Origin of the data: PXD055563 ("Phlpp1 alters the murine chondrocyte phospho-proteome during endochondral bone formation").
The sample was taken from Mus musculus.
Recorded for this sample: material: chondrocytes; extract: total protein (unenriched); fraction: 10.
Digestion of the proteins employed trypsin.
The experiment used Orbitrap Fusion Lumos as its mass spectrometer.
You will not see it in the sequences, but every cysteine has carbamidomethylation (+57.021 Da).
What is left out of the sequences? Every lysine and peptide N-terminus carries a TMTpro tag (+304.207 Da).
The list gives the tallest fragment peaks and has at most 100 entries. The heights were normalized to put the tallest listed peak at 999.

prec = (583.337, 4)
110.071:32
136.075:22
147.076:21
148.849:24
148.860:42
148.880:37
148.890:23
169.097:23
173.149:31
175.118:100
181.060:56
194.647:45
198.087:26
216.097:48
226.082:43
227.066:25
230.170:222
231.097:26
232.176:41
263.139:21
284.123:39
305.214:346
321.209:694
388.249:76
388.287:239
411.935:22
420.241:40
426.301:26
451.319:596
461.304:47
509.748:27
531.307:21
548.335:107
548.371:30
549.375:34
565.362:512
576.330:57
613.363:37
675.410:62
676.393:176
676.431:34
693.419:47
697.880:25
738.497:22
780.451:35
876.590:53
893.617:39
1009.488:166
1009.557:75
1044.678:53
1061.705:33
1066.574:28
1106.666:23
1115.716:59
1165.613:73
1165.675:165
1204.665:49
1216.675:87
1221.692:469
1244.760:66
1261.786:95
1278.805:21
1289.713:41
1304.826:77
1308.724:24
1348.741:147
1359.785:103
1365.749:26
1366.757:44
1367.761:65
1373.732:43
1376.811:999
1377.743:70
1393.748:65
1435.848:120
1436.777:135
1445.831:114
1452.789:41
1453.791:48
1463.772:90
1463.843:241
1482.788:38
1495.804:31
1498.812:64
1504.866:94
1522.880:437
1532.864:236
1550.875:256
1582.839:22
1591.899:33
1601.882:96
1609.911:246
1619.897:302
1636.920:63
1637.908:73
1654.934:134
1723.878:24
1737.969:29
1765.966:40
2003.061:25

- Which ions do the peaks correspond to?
  * 451.319 = y1
* 565.362 = y2
* 693.419 = y3
* 780.451 = y4
* 893.617 = b2
* 1061.705 = b4
* 1261.786 = b6
* 1376.811 = b7
* 1463.843 = b8
* 1550.875 = b9
* 1637.908 = b10
* 1765.966 = b11
* 548.335 = y2-17
* 675.410 = y3-18
* 676.393 = y3-17
* 876.590 = b2-17
* 1044.678 = b4-17
* 1115.716 = b5-17
* 1244.760 = b6-17
* 1359.785 = b7-17
* 1445.831 = b8-18
* 1532.864 = b9-18
* 1619.897 = b10-18
* 1435.848 = a8
* 1522.880 = a9
* 1609.911 = a10
* 1737.969 = a11
* 169.097 = internal PA
* 198.087 = internal SQ-18
* 216.097 = internal SQ
* 305.214 = intact tag

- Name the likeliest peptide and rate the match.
  KRPAAEDSSSQNK, 0.98

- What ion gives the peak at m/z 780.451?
  Identity of m/z 780.451: y4 - the last 4 residues (SQNK), charge 1+.